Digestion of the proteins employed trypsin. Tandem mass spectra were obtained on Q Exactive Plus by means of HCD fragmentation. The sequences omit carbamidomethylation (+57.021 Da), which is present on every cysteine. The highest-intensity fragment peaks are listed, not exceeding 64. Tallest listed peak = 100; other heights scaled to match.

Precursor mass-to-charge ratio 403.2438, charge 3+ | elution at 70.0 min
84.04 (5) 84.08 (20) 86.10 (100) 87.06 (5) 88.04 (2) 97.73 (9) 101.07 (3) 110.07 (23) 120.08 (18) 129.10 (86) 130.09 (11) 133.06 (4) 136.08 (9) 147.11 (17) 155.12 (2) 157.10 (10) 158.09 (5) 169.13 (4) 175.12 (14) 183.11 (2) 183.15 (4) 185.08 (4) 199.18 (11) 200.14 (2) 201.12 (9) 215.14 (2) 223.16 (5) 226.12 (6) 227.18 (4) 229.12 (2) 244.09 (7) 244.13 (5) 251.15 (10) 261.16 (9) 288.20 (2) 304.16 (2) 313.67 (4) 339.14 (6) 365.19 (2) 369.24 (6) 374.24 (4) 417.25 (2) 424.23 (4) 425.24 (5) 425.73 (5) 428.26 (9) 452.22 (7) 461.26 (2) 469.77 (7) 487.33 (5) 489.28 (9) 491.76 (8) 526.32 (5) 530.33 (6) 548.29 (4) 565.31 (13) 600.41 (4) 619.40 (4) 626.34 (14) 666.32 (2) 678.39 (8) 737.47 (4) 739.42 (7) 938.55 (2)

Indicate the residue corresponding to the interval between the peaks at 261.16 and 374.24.
A residue mass of 113.08, that of leucine or isoleucine (L/I), matches the observed gap of 113.08.

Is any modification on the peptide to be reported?
No, none to report.

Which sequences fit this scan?
GVLKAVEHINK
Probability: 99%
Competing matches: none found

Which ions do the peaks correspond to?
imm. E-H2O (84.04), imm. K-NH3 (84.08), imm. L/I (86.10), imm. N (87.06), imm. H (110.07), a2 (129.10), y1-NH3 (130.09), y1 (147.11), b2 (157.10), int. KA (200.14), int. VE-CO (201.12), int. HI-CO (223.16), int. VE (229.12), y2-NH3 (244.13), int. HI (251.15), y2 (261.16), int. HIN (365.19), y3 (374.24), y8-NH3++ (461.26), y8++ (469.77), y9++ (526.32), y8 (938.55)

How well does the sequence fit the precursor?
Calculated m/z 403.2434 implies an error of +0.9 ppm.

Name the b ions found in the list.
b2.